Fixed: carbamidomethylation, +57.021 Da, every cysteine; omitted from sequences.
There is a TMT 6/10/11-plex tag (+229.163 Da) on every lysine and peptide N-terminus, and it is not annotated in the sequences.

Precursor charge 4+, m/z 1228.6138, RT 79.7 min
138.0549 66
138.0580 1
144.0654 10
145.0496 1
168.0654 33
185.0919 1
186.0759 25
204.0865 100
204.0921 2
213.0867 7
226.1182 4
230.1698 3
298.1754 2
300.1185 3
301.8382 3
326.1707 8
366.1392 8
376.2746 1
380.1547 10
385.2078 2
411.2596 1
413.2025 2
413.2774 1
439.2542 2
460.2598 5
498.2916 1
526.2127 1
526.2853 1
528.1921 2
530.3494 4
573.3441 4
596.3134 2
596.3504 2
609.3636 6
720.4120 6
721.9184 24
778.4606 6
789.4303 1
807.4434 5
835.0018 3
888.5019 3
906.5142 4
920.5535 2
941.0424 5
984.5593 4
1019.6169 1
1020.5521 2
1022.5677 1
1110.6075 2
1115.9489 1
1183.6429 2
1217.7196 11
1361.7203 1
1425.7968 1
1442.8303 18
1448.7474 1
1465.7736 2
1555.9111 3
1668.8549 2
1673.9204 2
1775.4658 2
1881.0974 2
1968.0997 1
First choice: TELFSVNGTSLSPDILPQPTVAYRPGK plus an N-glycan near 1566 Da; its composition is open
Est. probability: 0.90
Other possibilities: nothing close
Precursor neutral mass: 4910.426 Da
Peak labels: 204.0865: oxonium HexNAc; 138.0549: oxonium HexNAc fragment; 168.0654: oxonium HexNAc-2H2O; 186.0759: oxonium HexNAc-H2O; 721.9184: y11^2+; 1442.8303: y11; 1217.7196: y9; 144.0654: oxonium HexNAc fragment; 326.1707: int. PDI; 366.1392: oxonium HexHexNAc; 213.0867: int. PD; 778.4606: y12^2+; 609.3636: y9^2+; 720.4120: b4; 807.4434: b5; 941.0424: y15^2+; 460.2598: b2; 573.3441: b3; 906.5142: b6; 530.3494: y3; 984.5593: y16^2+; 226.1182: int. PQ; 300.1185: int. SPD; 888.5019: b6-H2O; 230.1698: intact tag; 1555.9111: y12; 835.0018: y13^2+; 1183.6429: Y1^3+; 920.5535: y6; 1465.7736: b12; 413.2025: int. LSPD; 528.1921: oxonium Hex2HexNAc; 298.1754: int. LSP; 1020.5521: b7; 385.2078: int. SLSP; 439.2542: int. PDIL; 1425.7968: y11-NH3; 185.0919: int. SP; 1115.9489: Y0^3+; 1448.7474: b12-NH3; 1968.0997: y16; 376.2746: y1; 789.4303: b5-H2O; 1019.6169: y7; 1361.7203: b11-NH3

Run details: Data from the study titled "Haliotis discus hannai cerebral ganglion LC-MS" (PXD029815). The material is from Haliotis discus hannai. The sample: run type: fraction series; material: cerebral ganglion; time of day: 00:00 (group D) and 12:00 (group L) mixed in TMT set. Protease: trypsin. Spectra from LTQ FT, fragmentation method HCD.